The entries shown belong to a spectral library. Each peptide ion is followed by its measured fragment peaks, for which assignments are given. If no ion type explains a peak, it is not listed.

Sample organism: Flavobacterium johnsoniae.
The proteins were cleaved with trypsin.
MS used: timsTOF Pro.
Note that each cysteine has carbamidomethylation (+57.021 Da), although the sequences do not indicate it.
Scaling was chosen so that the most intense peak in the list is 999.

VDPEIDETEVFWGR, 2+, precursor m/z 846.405
418.215	214	y3+
441.190	103	b4+
455.212	88	int. DPEI
554.279	136	b5+
565.290	311	y4+
664.360	58	y5+
690.816	40	y11++
787.866	46	y13-H2O++
793.392	88	y6+
798.366	76	b7+
837.882	39	p-NH3++
876.449	40	y7-H2O+
894.452	97	y7+
1028.442	62	b9+
1127.497	62	b10+
1138.520	160	y9+
1233.594	54	y10-H2O+
1251.600	62	y10+
1274.579	86	b11+
1460.692	94	y12-NH3+
1477.697	999	y12+
Estimated probability: 0.99

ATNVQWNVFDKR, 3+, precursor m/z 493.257
228.134	56	int. VQ
303.217	265	y2+
342.175	105	int. NVQ
418.237	247	y3+
429.186	69	int. QWN
473.740	63	y7-H2O++
487.588	67	p-NH3+++
537.782	98	y8-H2O++
546.790	105	y8++
565.310	999	y4+
587.801	93	y9-NH3++
596.314	108	y9++
644.820	240	y10-NH3++
664.375	243	y5+
700.347	102	b6+
761.390	134	y6-NH3+
778.421	866	y6+
964.500	537	y7+
1060.516	80	b9+
1074.555	58	y8-H2O+
1075.548	581	y8-NH3+
1092.555	485	y8+
Estimated probability: 0.99